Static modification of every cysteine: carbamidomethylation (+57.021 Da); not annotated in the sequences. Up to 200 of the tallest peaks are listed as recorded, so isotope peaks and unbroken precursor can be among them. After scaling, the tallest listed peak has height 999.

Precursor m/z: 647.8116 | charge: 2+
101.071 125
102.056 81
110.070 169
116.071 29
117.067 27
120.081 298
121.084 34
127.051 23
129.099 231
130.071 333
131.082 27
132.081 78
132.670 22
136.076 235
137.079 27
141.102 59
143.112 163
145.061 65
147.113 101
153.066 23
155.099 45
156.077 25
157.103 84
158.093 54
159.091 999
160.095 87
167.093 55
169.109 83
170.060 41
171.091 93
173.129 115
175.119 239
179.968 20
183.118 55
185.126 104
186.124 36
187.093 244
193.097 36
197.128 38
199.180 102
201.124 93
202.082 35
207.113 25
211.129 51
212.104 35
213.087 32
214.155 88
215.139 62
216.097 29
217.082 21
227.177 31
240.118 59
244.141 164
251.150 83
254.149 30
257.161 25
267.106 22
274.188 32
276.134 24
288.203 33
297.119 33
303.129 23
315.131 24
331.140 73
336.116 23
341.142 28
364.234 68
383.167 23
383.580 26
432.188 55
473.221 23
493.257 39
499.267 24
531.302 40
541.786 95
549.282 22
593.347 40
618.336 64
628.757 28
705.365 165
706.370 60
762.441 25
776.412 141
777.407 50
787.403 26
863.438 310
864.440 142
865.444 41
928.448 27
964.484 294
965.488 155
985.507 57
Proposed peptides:
1. SGWTSASSWAVR	99%
Mods: none | Calculated mass: 1293.6102 Da | Matched intensity: 39% | Backbone bonds with an ion: 9 of 11 | Protein's organism: Homo sapiens | Precursor neutral mass: 1293.609 Da
Labelled peaks: 117.067 is a2; 127.051 is b2-H2O; 145.061 is b2; 158.093 is y1-NH3; 159.091 is Imm-W; 160.095 is Imm-W 13C; 175.119 is y1; 257.161 is y2-NH3; 274.188 is y2; 331.140 is b3; 432.188 is b4; 531.302 is y4; 618.336 is y5; 705.365 is y6; 706.370 is y6 13C; 776.412 is y7; 863.438 is y8; 864.440 is y8 13C; 865.444 is y8 13C2; 964.484 is y9; 965.488 is y9 13C

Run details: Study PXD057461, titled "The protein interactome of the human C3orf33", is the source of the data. Material from Homo sapiens was analysed. The proteins had been digested by trypsin. Analysis was carried out on Q Exactive.